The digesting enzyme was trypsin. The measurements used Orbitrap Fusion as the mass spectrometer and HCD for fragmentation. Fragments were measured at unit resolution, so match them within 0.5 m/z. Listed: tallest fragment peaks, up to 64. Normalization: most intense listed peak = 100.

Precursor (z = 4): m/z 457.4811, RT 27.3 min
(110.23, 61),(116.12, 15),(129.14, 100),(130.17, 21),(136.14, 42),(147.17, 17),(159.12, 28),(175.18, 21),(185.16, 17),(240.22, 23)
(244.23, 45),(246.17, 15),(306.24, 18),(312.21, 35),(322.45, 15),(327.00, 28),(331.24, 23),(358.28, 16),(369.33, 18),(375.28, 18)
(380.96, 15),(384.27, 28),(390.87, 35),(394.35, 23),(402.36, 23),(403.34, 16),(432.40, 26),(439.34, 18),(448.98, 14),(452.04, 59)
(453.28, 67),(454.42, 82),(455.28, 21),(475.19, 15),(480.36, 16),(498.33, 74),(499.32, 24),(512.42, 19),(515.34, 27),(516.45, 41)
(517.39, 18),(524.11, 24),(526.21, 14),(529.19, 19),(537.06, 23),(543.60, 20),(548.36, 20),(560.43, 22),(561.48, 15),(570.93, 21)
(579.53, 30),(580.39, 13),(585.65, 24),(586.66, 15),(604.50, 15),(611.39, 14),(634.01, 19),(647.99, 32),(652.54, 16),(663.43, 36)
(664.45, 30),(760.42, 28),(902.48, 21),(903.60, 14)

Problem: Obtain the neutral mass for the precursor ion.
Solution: Neutral mass: 1825.895 Da; formula: (m/z − 1.00728) × 4.

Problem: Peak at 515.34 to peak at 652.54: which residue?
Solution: The residue matching the gap of 137.20 is histidine (H), residue mass 137.06.

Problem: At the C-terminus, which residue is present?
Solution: K = lysine.

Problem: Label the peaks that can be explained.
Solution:
| m/z | ion |
|---|---|
| 147.17 | y1 +K |
| 244.23 | y2 +P |
| 331.24 | y3 +S |
| 402.36 | y4 +A |
| 515.34 | y5 +L |
| 652.54 | y6 +H |
| 454.42 | y9 2+ +PSA |
| 634.01 | y12 2+ +EDD |
| 129.14 | y1-H2O |
| 384.27 | y4-H2O |
| 240.22 | b2-H2O |
| 902.48 | b7-H2O |
| 579.53 | b10-H2O 2+ |
| 647.99 | b11-H2O 2+ |
| 453.28 | precursor-H2O 4+ |
| 110.23 | immonium H |
| 903.60 | b7-H2O isotope |

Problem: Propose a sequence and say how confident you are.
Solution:
* EKFREDDPSAHLASPK (98%)

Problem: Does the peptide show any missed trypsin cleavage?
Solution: 2 left uncut: after K2 and R4.

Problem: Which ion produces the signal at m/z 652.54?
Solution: The ion at m/z 652.54 is y6, corresponding to the last 6 residues (HLASPK), charge 1+.